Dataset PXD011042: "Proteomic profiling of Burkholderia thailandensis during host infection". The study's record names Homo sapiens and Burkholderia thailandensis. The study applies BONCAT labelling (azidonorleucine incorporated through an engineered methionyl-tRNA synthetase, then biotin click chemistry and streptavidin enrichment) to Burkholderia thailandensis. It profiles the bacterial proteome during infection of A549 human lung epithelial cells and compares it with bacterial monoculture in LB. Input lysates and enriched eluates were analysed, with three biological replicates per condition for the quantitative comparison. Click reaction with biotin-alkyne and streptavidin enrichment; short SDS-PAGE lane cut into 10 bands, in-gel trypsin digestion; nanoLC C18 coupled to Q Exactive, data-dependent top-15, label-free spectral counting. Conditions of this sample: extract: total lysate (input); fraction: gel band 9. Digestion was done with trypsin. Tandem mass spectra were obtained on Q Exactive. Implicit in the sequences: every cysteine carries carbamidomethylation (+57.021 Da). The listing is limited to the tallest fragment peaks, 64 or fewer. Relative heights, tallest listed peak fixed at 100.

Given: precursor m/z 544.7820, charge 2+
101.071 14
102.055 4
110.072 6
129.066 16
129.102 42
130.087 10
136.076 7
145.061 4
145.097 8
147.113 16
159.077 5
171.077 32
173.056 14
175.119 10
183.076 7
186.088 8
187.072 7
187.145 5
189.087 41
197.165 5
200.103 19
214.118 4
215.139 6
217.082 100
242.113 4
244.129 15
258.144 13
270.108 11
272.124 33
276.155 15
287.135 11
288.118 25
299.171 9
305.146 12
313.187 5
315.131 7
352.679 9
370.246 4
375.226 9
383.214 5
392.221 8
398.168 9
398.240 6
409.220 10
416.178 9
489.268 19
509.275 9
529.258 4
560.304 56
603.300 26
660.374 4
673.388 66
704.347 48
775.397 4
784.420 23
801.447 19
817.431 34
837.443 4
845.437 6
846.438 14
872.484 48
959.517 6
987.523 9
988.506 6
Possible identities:
1. TDAQLANVEK, almost certain, 99%
Modified residues: none
Theoretical neutral mass: 1087.5510 Da
Share of listed intensity explained: 61%
Cleavages seen: 8 of 9
Assigned peaks:
101.071 14 Q immonium
102.055 4 E immonium
110.072 6 n/a
129.066 16 n/a
129.102 42 y1-H2O
130.087 10 y1-NH3
136.076 7 n/a
145.061 4 n/a
145.097 8 n/a
147.113 16 y1
159.077 5 internal DA-CO
171.077 32 n/a
173.056 14 n/a
175.119 10 n/a
183.076 7 n/a
186.088 8 internal AN
187.072 7 internal DA
187.145 5 n/a
189.087 41 a2
197.165 5 n/a
200.103 19 internal AQ
214.118 4 internal NV
215.139 6 n/a
217.082 100 b2
242.113 4 n/a
244.129 15 n/a
258.144 13 y2-H2O
270.108 11 b3-H2O
272.124 33 n/a
276.155 15 y2
287.135 11 n/a
288.118 25 b3
299.171 9 internal LAN
305.146 12 n/a
313.187 5 internal AQL
315.131 7 internal DAQ
352.679 9 n/a
370.246 4 n/a
375.226 9 y3
383.214 5 n/a
392.221 8 y7-H2O^2
398.168 9 b4-H2O
398.240 6 internal LANV
409.220 10 n/a
416.178 9 b4
489.268 19 y4
509.275 9 n/a
529.258 4 b5
560.304 56 y5
603.300 26 n/a
660.374 4 n/a
673.388 66 y6
704.347 48 n/a
775.397 4 n/a
784.420 23 y7-NH3
801.447 19 y7
817.431 34 n/a
837.443 4 n/a
845.437 6 n/a
846.438 14 n/a
872.484 48 y8
959.517 6 n/a
987.523 9 n/a
988.506 6 n/a